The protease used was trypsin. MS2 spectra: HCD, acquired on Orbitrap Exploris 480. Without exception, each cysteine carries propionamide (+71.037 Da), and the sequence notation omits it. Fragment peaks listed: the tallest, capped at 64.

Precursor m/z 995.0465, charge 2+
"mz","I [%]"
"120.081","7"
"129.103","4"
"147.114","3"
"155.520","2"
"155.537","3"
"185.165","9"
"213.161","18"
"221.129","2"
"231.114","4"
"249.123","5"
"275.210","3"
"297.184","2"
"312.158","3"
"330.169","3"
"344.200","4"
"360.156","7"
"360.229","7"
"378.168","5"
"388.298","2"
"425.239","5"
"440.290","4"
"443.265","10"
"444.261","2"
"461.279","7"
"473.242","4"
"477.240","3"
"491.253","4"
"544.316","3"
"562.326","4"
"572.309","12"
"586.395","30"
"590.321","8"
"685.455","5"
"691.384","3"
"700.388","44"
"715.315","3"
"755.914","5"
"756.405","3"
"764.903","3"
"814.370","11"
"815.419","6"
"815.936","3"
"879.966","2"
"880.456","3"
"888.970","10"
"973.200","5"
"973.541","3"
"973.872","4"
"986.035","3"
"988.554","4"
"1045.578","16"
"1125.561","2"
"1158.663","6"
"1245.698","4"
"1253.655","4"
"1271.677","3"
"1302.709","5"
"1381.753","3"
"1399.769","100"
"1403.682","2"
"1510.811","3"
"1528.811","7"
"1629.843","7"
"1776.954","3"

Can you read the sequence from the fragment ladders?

The uncharged mass of the precursor at m/z 995.0465 (2+) is 1988.078 Da.

y series, C-terminal end first, starting from the mass of water plus a proton (19.018):
y1 147.114: +128.096 = K
y2 275.210: +128.096 = K
y3 388.298: +113.088 = L/I
y5 586.395: +198.097 = perhaps P + T (order unknown)
y6 685.455: +99.060 = V
y8 988.554: +303.099 = perhaps C(+71.04) + E (order unknown)
y9 1045.578: +57.024 = G
y10 1158.663: +113.085 = L/I
y11 1245.698: +87.035 = S
y12 1302.709: +57.011 = G
y13 1399.769: +97.060 = P
y14 1528.811: +129.042 = E
y15 1629.843: +101.032 = T
Gap from the last y ion to MH+: 359.24 = a stretch of undetermined residues

The b ladder begins at 1.007 (a proton) and is read from the N-terminus:
b2 213.161: +212.154 = perhaps L/I + V (order unknown)
b3 360.229: +147.068 = F
b4 461.279: +101.050 = T
b5 590.321: +129.042 = E
b ion 1403.682: +813.361 = a stretch of undetermined residues

Result: [gap 212.154]FTEPGSLG[gap 303.099]V[gap 198.097]LKK, incomplete where a mass is shown. L stands for leucine or isoleucine, which have the same mass.

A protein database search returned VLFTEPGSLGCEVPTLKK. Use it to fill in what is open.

VL accounts for the 212.154 gap (calc. 212.152).
C(pam)E accounts for the 303.099 gap (calc. 303.089).
PT accounts for the 198.097 gap (calc. 198.100).
The peptide's calculated mass is 1988.065 Da.

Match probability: 0.99
Interpreted peaks:
120.081 → immonium F
129.103 → y1-H2O
147.114 → y1
185.165 → a2
213.161 → b2
221.129 → FT-CO internal
231.114 → FT-H2O internal
249.123 → FT internal
275.210 → y2
360.156 → FTE-H2O internal
360.229 → b3
378.168 → FTE internal
388.298 → y3
440.290 → PTLK internal
443.265 → b4-H2O
461.279 → b4
491.253 → LFTE internal
562.326 → a5
572.309 → b5-H2O
586.395 → y5
590.321 → b5
685.455 → y6
691.384 → y13-H2O++
700.388 → y13++
755.914 → y14-H2O++
756.405 → y14-NH3++
764.903 → y14++
879.966 → y16-H2O++
880.456 → y16-NH3++
888.970 → y16++
986.035 → prec-H2O++
988.554 → y8
1045.578 → y9
1158.663 → y10
1245.698 → y11
1302.709 → y12
1381.753 → y13-H2O
1399.769 → y13
1403.682 → b13
1510.811 → y14-H2O
1528.811 → y14
1629.843 → y15